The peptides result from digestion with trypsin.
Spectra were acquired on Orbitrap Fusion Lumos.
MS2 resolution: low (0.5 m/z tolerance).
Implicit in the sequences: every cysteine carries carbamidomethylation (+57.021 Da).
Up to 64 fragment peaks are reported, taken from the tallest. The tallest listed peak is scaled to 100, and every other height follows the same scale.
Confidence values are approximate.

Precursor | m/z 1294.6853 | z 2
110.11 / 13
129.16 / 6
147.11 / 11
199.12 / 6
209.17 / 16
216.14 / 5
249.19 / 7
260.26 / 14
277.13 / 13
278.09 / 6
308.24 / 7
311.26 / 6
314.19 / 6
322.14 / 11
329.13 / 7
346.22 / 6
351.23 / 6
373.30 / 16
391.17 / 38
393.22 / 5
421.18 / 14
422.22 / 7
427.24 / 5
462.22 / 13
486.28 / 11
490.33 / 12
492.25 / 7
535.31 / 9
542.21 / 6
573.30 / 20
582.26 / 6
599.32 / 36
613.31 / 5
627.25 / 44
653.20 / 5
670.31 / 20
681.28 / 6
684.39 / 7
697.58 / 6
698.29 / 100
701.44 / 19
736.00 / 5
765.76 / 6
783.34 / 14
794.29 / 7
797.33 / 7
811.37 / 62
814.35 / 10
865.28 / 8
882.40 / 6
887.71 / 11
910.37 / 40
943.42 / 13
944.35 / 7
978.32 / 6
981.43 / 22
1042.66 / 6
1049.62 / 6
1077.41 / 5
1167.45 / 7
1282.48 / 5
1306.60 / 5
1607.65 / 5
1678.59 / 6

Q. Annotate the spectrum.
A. 147.11 = y1 +K, 260.26 = y2 +I, 373.30 = y3 +L, 486.28 = y4 +L, 573.30 = y5 +S, 701.44 = y6 +Q, 814.35 = y7 +I, 943.42 = y8 +E, 1306.60 = y11 +FTD, 1607.65 = y14 +GED, 277.13 = b2 +LY, 391.17 = b3 +N, 490.33 = b4 +V, 627.25 = b5 +H, 698.29 = b6 +A, 811.37 = b7 +I, 910.37 = b8 +V, 981.43 = b9 +A, 1167.45 = b11 +GE, 1282.48 = b12 +D, 887.71 = b16++, 129.16 = y1-H2O, 684.39 = y6-NH3, 797.33 = y7-NH3, 681.28 = b6-NH3, 794.29 = b7-NH3, 249.19 = a2, 462.22 = a4, 599.32 = a5, 670.31 = a6, 783.34 = a7, 882.40 = a8, 110.11 = immonium H, 944.35 = y8 13C

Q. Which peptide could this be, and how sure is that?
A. LYNVHAIVAGEDFTDEIQSLLIK
Posterior probability: 99%
Competing matches: none

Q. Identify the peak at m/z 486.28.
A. m/z 486.28, ion y4, the last 4 residues (LLIK), charge 1+.

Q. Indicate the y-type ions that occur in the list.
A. y1, y2, y3, y4, y5, y6, y7, y8, y11 and y14.

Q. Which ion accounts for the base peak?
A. Identity of m/z 698.29: b6 - the first 6 residues (LYNVHA), charge 1+.

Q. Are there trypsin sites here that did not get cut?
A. None present.